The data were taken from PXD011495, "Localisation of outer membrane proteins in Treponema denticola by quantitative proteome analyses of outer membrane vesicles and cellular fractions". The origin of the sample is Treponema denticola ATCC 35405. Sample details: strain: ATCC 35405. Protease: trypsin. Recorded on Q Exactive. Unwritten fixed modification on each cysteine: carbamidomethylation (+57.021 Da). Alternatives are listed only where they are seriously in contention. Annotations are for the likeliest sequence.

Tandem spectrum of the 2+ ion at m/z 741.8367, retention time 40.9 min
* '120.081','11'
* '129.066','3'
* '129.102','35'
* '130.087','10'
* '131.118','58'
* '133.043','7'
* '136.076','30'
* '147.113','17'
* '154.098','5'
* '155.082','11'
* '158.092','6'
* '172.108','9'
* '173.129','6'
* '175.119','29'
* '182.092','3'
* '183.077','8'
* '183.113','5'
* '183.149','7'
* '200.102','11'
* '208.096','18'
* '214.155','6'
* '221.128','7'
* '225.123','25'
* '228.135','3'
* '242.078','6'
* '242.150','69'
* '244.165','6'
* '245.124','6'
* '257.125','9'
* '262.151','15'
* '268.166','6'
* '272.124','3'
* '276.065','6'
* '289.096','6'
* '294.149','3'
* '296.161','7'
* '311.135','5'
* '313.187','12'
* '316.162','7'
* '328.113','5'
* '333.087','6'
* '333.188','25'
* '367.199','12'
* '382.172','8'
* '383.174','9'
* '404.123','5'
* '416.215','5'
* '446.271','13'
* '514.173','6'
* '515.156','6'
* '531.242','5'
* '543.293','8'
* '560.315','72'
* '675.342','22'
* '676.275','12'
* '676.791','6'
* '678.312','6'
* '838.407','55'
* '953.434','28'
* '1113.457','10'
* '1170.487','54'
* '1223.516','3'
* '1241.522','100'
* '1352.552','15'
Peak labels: y1 +R at 175.119, y2 +S at 262.151, y3 +A at 333.188, y4 +I at 446.271, y5 +N at 560.315, y6 +D at 675.342, y7 +Y at 838.407, y8 +D at 953.434, y9 +C at 1113.457, y10 +G at 1170.487, y11 +A at 1241.522, b2 +IQ at 242.150, b3 +A at 313.187, y1-NH3 at 158.092, y2-NH3 at 245.124, y3-NH3 at 316.162, y5-NH3 at 543.293, y11-H2O at 1223.516, y12-NH3 at 1352.552, b2-NH3 at 225.123, b3-NH3 at 296.161, a2 at 214.155, AG internal at 129.066, QA-CO internal at 172.108, QA internal at 200.102, NI internal at 228.135, QAG internal at 257.125, CD internal at 276.065, AGC internal at 289.096, GCD internal at 333.087, AGCD internal at 404.123, imm C(cam) at 133.043, imm Y at 136.076
Proposed peptides:
1. IQAGCDYDNIASR: confident, 99%
Mods: only the fixed ones
Mass error: +1.3 ppm
Share of listed intensity explained: 69%
Backbone bonds with an ion: 11 of 12
Protein match: Acetyltransferase, GNAT family (TDE_0195, Q73R96)
Location: 140-152
Taxon: Treponema denticola